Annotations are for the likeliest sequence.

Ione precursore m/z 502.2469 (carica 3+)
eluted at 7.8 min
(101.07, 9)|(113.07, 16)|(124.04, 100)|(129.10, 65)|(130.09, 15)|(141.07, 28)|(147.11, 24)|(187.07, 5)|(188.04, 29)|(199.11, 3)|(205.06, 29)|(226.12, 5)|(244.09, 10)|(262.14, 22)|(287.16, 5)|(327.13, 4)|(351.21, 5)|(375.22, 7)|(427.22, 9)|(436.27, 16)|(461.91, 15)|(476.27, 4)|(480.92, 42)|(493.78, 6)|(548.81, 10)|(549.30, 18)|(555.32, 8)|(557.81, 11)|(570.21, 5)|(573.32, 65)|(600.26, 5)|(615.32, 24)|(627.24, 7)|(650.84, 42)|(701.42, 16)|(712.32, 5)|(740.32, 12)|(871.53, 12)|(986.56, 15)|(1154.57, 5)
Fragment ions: 147.11 -> y1 +K, 262.14 -> y2 +D, 375.22 -> y3 +I, 476.27 -> y4 +T, 573.32 -> y5 +P, 287.16 -> y5²⁺, 701.42 -> y6 +K, 351.21 -> y6²⁺, 871.53 -> y8 +GL, 436.27 -> y8²⁺, 986.56 -> y9 +D, 493.78 -> y9²⁺, 557.81 -> y10²⁺ +Q, 615.32 -> y11²⁺ +D, 650.84 -> y12²⁺ +A, 205.06 -> b2 +GM(ox), 129.10 -> y1-H2O, 130.09 -> y1-NH3, 555.32 -> y5-H2O, 548.81 -> y10-H2O²⁺, 549.30 -> y10-NH3²⁺, 141.07 -> b2-CH4SO, 327.13 -> b4-CH4SO, 570.21 -> b6-CH4SO, 627.24 -> b7-CH4SO, 740.32 -> b8-CH4SO, 480.92 -> precursor-CH4SO³⁺, 187.07 -> AD internal, 199.11 -> PT internal, 244.09 -> DQ internal, 427.22 -> PTID internal, 101.07 -> imm Q
Leading candidate: GM(ox)ADQDGLKPTIDK (confident)
Mods: oxidation on M2; Calculated monoisotopic mass: 1503.7239 Da; Precursor mass error: -3.3 ppm; Bonds covered: 11 of 13; Species: Homo sapiens; Observed mass: 1503.719 Da

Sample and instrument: Origin (species): Homo sapiens. Proteins were digested with trypsin. Precursors were fragmented using HCD.